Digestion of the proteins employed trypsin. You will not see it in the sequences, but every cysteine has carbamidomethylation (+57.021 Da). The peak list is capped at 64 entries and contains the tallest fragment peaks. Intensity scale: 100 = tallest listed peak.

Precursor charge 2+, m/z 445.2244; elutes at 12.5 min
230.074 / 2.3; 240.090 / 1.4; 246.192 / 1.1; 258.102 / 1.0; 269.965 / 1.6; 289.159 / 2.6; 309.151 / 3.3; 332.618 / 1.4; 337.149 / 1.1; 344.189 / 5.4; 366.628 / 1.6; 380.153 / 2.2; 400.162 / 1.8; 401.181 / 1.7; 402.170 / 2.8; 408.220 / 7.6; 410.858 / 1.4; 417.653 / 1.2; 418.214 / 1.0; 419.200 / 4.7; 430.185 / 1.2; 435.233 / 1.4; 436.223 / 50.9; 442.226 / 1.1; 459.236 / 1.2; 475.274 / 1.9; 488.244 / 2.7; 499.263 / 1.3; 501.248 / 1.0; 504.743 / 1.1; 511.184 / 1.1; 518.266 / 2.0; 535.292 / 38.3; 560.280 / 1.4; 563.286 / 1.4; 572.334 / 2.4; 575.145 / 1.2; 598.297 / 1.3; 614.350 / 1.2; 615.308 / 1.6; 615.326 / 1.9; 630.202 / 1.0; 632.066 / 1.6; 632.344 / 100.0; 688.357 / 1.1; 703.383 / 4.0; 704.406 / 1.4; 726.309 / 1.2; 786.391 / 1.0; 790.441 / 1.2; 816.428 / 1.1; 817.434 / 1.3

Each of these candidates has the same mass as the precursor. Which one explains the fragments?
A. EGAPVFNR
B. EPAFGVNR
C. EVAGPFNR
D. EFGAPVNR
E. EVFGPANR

Best fit: A

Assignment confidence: firm
Interpreted peaks: 289.159 = y2, 436.223 = y3, 535.292 = y4, 632.344 = y5, 703.383 = y6, 258.102 = b3, 418.214 = y3-H2O, 419.200 = y3-NH3, 518.266 = y4-NH3, 615.326 = y5-NH3, 337.149 = b4-H2O